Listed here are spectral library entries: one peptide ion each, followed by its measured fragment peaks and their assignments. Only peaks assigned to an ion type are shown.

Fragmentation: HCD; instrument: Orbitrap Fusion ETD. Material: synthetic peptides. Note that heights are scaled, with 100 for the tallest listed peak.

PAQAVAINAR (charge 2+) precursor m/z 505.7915
mass=101.07;height=23.90 (imm(Q))
mass=141.10;height=41.89 (a2)
mass=169.10;height=50.93 (b2)
mass=171.11;height=3.09 (internal AV)
mass=175.12;height=13.96 (y1)
mass=200.10;height=17.52 (internal AQ)
mass=246.16;height=3.09 (y2)
mass=269.16;height=5.04 (a3)
mass=271.14;height=4.79 (internal AQA)
mass=297.16;height=54.64 (b3)
mass=299.17;height=3.74 (internal QAV)
mass=340.20;height=5.11 (a4)
mass=351.17;height=3.24 (b4-NH3)
mass=368.19;height=43.70 (b4)
mass=467.26;height=13.01 (b5)
mass=473.29;height=19.47 (y4)
mass=497.28;height=14.88 (parent-NH3²⁺)
mass=538.30;height=5.03 (b6)
mass=544.32;height=83.74 (y5)
mass=643.39;height=80.76 (y6)
mass=714.43;height=100.00 (y7)
mass=825.45;height=15.80 (y8-NH3)
mass=842.48;height=78.42 (y8)
mass=913.52;height=55.42 (y9)
Certainty: 99%

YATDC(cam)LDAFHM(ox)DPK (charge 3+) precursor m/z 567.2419
mass=110.07;height=11.79 (imm(H))
mass=120.08;height=12.88 (imm(F))
mass=129.10;height=18.81 (y1-H2O)
mass=130.09;height=1.70 (y1-NH3)
mass=133.04;height=6.20 (imm(C(cam)))
mass=136.08;height=75.73 (imm(Y))
mass=147.11;height=10.33 (y1)
mass=189.09;height=1.71 (internal TD-CO)
mass=207.11;height=50.68 (a2)
mass=217.08;height=2.31 (internal TD)
mass=226.16;height=12.43 (y2-H2O)
mass=235.11;height=24.02 (b2)
mass=244.17;height=100.00 (y2)
mass=276.06;height=2.10 (internal DC(cam))
mass=288.12;height=1.84 (internal ATD)
mass=377.11;height=5.82 (internal TDC(cam))
mass=389.15;height=1.87 (internal DC(cam)L)
mass=400.13;height=8.03 (internal HM(ox)D)
mass=489.20;height=1.64 (y4-NH3)
mass=506.23;height=1.64 (y4)
mass=547.20;height=4.37 (internal FHM(ox)D)
mass=625.27;height=7.43 (y10²⁺)
mass=643.30;height=6.16 (y5)
mass=682.79;height=7.28 (y11²⁺)
mass=719.77;height=6.37 (b12-H2O²⁺)
mass=726.36;height=4.95 (y6-CH4SO)
mass=768.83;height=6.03 (y13²⁺)
mass=769.34;height=5.66 (y13²⁺+i)
mass=790.35;height=6.38 (y6)
mass=861.40;height=6.22 (y7)
mass=912.43;height=2.90 (y8-CH4SO)
mass=976.42;height=8.14 (y8)
mass=1089.50;height=2.13 (y9)
Certainty: 99%

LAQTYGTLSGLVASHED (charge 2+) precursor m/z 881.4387
mass=101.07;height=30.91 (imm(Q))
mass=110.07;height=10.12 (imm(H))
mass=136.08;height=13.12 (imm(Y))
mass=157.13;height=11.16 (a2)
mass=185.13;height=31.12 (b2)
mass=200.10;height=8.60 (internal AQ)
mass=201.12;height=7.29 (internal LS)
mass=212.10;height=9.80 (internal QT-H2O)
mass=225.10;height=6.64 (internal SH)
mass=230.11;height=15.18 (internal QT)
mass=313.19;height=34.90 (b3)
mass=396.23;height=14.44 (b4-H2O)
mass=400.15;height=31.56 (y3)
mass=414.23;height=14.01 (b4)
mass=425.18;height=9.33 (internal ASHE)
mass=487.18;height=33.22 (y4)
mass=558.21;height=45.82 (y5)
mass=657.29;height=28.81 (y6)
mass=735.36;height=9.10 (b7)
mass=780.37;height=12.15 (y15-H2O²⁺)
mass=780.88;height=10.65 (y15-H2O²⁺+i)
mass=827.39;height=33.03 (y8)
mass=872.42;height=11.80 (parent-H2O²⁺)
mass=914.43;height=55.96 (y9)
mass=1027.51;height=33.10 (y10)
mass=1128.55;height=29.99 (y11)
mass=1167.57;height=13.77 (y12-H2O)
mass=1185.58;height=100.00 (y12)
mass=1348.63;height=37.12 (y13)
mass=1449.69;height=36.91 (y14)
Certainty: 99%